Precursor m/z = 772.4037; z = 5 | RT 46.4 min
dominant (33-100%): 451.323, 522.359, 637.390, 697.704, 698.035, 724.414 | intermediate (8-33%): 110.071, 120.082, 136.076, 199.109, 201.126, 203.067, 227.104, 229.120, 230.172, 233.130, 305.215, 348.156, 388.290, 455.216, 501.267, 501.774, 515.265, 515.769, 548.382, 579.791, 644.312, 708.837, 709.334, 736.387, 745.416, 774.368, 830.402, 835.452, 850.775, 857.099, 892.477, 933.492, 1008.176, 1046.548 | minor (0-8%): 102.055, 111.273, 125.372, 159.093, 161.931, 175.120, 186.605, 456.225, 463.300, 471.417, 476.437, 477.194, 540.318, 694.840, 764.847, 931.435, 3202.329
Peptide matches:
1. [TMTpro]-WMNVGHEEEELK[TMTpro]PYSEPELDLSDAK[TMTpro] | near certain
Formula: C153[13C]21H268N34[15N]6O55S | Calculated monoisotopic mass: 3856.9651 Da | Bond coverage: 12 of 24 | Organism: Mus musculus | Residues the ladder does not order: W1-N3, E10-K12, P13-L21
Identified fragments:
Imm-E: 102.055
Imm-H: 110.071
Imm-Y: 136.076
Imm-W: 159.093
internal EP-28: 199.109
internal LS: 201.126
internal SD: 203.067
internal EP: 227.104
internal LD: 229.120
intact tag: 305.215
internal PYS: 348.156
y1: 451.323
internal PELD: 455.216
a1: 463.300
b6^2: 515.265
y2: 522.359
b7^2: 579.791
y3: 637.390
b8^2: 644.312
b12^3: 697.704
b12^3+i: 698.035
b9^2: 708.837
b9^2+i: 709.334
y4: 724.414
b3: 736.387
b10-17^2: 764.847
b4: 835.452
b5: 892.477

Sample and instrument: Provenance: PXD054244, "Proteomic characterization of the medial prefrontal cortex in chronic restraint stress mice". Sample species: Mus musculus. Experimental condition: material: medial prefrontal cortex. Peptides were generated by digestion with trypsin. The spectra were recorded on Orbitrap Fusion Lumos.